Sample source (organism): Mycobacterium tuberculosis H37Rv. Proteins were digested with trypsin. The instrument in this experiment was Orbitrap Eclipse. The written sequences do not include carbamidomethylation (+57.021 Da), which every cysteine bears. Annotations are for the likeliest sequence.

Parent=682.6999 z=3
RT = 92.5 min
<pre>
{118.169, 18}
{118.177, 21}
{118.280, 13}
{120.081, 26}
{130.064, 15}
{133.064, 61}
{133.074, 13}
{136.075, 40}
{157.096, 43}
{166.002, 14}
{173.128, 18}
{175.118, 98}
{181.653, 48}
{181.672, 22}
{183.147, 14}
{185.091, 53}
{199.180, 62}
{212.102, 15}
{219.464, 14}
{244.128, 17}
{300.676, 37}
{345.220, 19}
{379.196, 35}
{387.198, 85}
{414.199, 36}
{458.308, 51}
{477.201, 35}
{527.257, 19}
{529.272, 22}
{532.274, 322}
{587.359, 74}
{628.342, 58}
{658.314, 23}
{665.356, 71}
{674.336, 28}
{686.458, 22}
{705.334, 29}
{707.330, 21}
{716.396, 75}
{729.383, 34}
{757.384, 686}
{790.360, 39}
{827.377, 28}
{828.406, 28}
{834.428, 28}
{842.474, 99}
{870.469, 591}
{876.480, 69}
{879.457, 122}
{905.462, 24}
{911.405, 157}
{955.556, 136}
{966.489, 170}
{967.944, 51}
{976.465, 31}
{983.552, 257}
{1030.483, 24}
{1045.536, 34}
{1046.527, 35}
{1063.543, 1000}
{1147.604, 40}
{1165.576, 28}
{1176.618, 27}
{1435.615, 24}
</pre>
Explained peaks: 175.118 -> y1 | 458.308 -> y4 | 716.396 -> y6 | 879.457 -> y7 | 966.489 -> y8 | 1063.543 -> y9 | 532.274 -> y9++ | 1176.618 -> y10 | 529.272 -> b5 | 628.342 -> b6 | 757.384 -> b7 | 379.196 -> b7++ | 870.469 -> b8 | 983.552 -> b9 | 1045.536 -> y9-H2O | 120.081 -> b2-NH3++ | 842.474 -> a8 | 955.556 -> a9 | 157.096 -> int. PS-CO | 185.091 -> int. PS | 477.201 -> int. PSYE | 136.075 -> imm Y
Ranked matches:
* VRGDTVEIIPSYEELAVR (almost certain)
Modifications: none | Calculated mass: 2045.0793 Da | Precursor mass error: -0.7 ppm | Share of listed intensity explained: 73% | Bond coverage: 10 of 17 | Species: Mycobacterium tuberculosis